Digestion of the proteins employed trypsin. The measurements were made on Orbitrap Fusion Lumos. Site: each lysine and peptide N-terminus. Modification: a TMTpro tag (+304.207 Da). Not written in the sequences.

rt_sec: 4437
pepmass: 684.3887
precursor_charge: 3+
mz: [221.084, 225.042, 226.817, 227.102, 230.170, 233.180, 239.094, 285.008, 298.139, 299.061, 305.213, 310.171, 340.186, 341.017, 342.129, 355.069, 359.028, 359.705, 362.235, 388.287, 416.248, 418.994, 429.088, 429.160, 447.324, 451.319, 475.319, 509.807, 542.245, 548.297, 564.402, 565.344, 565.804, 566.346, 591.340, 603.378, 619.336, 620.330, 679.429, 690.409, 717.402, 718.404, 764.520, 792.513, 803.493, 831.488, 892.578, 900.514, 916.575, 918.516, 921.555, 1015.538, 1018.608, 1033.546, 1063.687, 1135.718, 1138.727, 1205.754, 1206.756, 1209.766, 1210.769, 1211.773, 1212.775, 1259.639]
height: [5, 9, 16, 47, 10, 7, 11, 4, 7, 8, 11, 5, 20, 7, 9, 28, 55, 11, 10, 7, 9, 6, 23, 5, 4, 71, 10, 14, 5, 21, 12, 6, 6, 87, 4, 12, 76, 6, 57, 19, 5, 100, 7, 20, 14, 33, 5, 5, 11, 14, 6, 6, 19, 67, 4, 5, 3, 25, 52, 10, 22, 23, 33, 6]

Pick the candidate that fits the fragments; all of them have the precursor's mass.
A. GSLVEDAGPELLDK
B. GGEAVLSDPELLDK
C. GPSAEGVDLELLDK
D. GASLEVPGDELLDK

B
Tally of matched b and y ions: 10 for A, 15 for B, 7 for C and 7 for D.

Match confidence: secure, 99%
Peak labels:
int. PE	227.10
intact tag	305.21
int. PEL	340.19
int. DPE	342.13
b1+	362.24
int. SDPE	429.16
y1+	451.32
y6++	509.81
b3+	548.30
y2+	566.35
a4+	591.34
b4+	619.34
y3+	679.43
b5+	718.40
y4+	792.51
b6+	831.49
b7-H2O+	900.51
b7+	918.52
y5+	921.56
b8-H2O+	1015.54
y6+	1018.61
b8+	1033.55
b10+	1259.64
Probable second peptide in the scan: GIQSLLK (2+, m/z 683.95): b2+ 475.32, y2+ 564.40, b3+ 603.38, b4+ 690.41, y4+ 764.52, b5+ 803.49, y5+ 892.58, b6+ 916.58